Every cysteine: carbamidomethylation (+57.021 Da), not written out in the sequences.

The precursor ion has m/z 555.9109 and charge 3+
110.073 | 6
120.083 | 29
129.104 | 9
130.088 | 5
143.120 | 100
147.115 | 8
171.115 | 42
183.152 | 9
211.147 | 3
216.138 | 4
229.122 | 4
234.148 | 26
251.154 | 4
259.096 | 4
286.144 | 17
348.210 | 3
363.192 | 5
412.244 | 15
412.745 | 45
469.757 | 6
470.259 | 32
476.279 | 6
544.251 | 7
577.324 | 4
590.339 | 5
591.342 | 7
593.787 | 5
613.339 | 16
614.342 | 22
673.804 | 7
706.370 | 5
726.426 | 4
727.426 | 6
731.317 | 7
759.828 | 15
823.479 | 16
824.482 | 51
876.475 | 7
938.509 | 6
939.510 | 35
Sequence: FGDCVYSDDEFRR
Probability: 90%
Modified residues: only the fixed ones
Elemental formula: C71H100N20O25S
Calculated monoisotopic mass: 1664.6889 Da
Mass error: +13.2 ppm
Matched intensity: 11%
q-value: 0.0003
Protein: Uncharacterized protein (CNY62_02520, A0A291BVV4)
Organism: Brochothrix thermosphacta
Measured neutral mass: 1664.711 Da
Order taken from the database: Y6-R13
Explained peaks:
120.083 imm. F
544.251 y8^2
593.787 y9^2
673.804 y10^2
731.317 y11^2
759.828 y12^2
Looks chimeric with: GIDPIHLESK, 2+, precursor 554.81. Ions: y1 147.115, b2 171.115, y2 234.148, b3 286.144, y3 363.192, y4 476.279, y5 613.339, y6 726.426, y7 823.479, y8 938.509

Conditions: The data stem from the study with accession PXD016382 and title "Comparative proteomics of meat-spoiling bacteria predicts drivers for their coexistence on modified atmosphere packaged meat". Sample conditions: material: bacterial cells; medium: meat simulation medium; time: exponential growth phase. The proteins had been digested by trypsin. Peptides were fragmented with HCD and the spectra were recorded on Q Exactive HF-X.